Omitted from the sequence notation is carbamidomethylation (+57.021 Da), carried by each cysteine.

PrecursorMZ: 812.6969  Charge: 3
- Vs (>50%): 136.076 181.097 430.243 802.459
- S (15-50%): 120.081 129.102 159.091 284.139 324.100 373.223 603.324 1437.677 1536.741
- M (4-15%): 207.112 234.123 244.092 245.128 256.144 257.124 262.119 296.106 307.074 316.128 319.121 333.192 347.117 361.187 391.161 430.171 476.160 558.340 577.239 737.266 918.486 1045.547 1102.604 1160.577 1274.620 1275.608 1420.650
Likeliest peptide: YCWENFVYNDNEPFKPWK - 0.99
PTMs: only the fixed ones
Mass error: +0.3 ppm
Share of listed intensity explained: 83%
Assignments: 333.192 [y2] | 430.243 [y3] | 558.340 [y4] | 802.459 [y6] | 1045.547 [y8] | 1160.577 [y9] | 1274.620 [y10] | 1437.677 [y11] | 1536.741 [y12] | 324.100 [b2] | 129.102 [y1-H2O] | 207.112 [y3-NH3²⁺] | 1420.650 [y11-NH3] | 296.106 [a2] | 234.123 [int. NF-CO] | 244.092 [int. EN] | 245.128 [int. PF] | 256.144 [int. PW-CO] | 262.119 [int. NF] | 284.139 [int. PW] | 316.128 [int. WE] | 319.121 [int. CW-CO] | 347.117 [int. CW] | 361.187 [int. NFV] | 373.223 [int. PFK] | 391.161 [int. ENF] | 430.171 [int. WEN] | 476.160 [int. CWE] | 577.239 [int. WENF] | 120.081 [imm F] | 136.076 [imm Y] | 159.091 [imm W]

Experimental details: Sample details: material: cells. The enzyme used for digestion was trypsin. Run on Orbitrap Fusion Lumos.